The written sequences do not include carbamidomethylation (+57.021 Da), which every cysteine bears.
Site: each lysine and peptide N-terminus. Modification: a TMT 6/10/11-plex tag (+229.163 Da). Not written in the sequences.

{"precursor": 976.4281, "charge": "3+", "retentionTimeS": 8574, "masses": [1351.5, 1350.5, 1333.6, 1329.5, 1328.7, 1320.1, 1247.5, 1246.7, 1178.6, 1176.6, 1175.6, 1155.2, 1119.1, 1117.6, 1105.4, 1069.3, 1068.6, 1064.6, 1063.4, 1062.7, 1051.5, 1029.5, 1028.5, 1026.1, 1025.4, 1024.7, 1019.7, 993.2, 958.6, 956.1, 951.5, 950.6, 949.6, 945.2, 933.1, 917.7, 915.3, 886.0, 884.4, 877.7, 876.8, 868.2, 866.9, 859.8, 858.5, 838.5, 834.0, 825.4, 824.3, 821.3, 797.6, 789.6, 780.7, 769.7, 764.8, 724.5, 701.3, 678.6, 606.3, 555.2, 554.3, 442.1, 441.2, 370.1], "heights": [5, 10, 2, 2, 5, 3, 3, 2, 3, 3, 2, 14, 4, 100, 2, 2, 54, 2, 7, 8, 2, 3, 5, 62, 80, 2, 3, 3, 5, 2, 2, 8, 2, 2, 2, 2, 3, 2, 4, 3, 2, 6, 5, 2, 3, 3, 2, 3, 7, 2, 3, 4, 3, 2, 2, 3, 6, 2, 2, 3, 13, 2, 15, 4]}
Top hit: DSEEMEIDGDPFSAFGFSMNGYPR
Conf.: probable
Calculated monoisotopic mass: 2926.2629 Da
Explained intensity: 9%
Cleavages seen: 7 of 23
Taxon: Homo sapiens
Neutral mass: 2926.262 Da
Order taken from the database: D1-D8, G9-D10, P11-F12, S13-A14, G16-F17, S18-Y22, P23-R24
Annotation: y7 824.3; y9 1028.5; y10 1175.6; y12 1333.6; b8 1178.6; b10 1350.5; b14++ 876.8; b22++ 1328.7; y7 isotope 825.4; y9 isotope 1029.5; b10 isotope 1351.5

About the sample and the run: organism=Homo sapiens. The sample: fraction: 2. enzyme=trypsin. Instrument: Orbitrap Fusion Lumos (fragmentation by CID). Low-resolution MS/MS; allow 0.5 m/z on fragment masses.